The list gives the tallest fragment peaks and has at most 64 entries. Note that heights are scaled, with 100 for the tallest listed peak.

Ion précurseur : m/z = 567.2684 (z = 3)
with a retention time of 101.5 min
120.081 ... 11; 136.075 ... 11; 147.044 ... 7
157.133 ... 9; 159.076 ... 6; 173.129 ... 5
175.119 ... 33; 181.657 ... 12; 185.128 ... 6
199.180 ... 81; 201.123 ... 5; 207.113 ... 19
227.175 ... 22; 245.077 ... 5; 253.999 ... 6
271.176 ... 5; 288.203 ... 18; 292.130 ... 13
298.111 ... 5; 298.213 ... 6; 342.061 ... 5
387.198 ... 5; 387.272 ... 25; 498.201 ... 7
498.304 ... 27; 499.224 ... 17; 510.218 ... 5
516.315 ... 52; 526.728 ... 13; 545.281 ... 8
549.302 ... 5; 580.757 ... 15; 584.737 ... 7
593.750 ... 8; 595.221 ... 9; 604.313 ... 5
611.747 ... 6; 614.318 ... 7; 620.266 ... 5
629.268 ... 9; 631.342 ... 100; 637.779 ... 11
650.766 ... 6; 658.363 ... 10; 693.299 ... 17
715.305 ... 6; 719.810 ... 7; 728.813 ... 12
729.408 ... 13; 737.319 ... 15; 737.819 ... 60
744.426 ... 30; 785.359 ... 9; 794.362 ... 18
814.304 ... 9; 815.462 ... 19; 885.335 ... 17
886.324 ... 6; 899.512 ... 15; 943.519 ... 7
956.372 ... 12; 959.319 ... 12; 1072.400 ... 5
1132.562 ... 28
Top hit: LLAENYGAAIDEVLR + an iron(III) ion in place of three protons (+52.911 Da) (site open) [highly likely]
Protein: Large ribosomal subunit protein uL1 (rplA, P9WHC7)
Ions assigned: {"imm. Y": 136.075, "int. LA-CO": 157.133, "y1": 175.119, "int. LA": 185.128, "a2": 199.180, "b2": 227.175, "int. DE": 245.077, "int. AE[+52.9115]": 253.999, "y2-NH3": 271.176, "y2": 288.203, "int. YGA": 292.130, "b3": 298.213, "y3": 387.272, "y4-H2O": 498.304, "y4": 516.315, "y10-NH3^2": 545.281, "y5-NH3": 614.318, "y5": 631.342, "y13^2": 737.319, "y6": 744.426, "b7": 814.304, "y7": 815.462, "b8": 885.335, "y9": 943.519, "b9": 956.372}

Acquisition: This sample is of Mycobacterium tuberculosis H37Rv origin. Protease for the digest: trypsin. Acquisition instrument: Orbitrap Eclipse.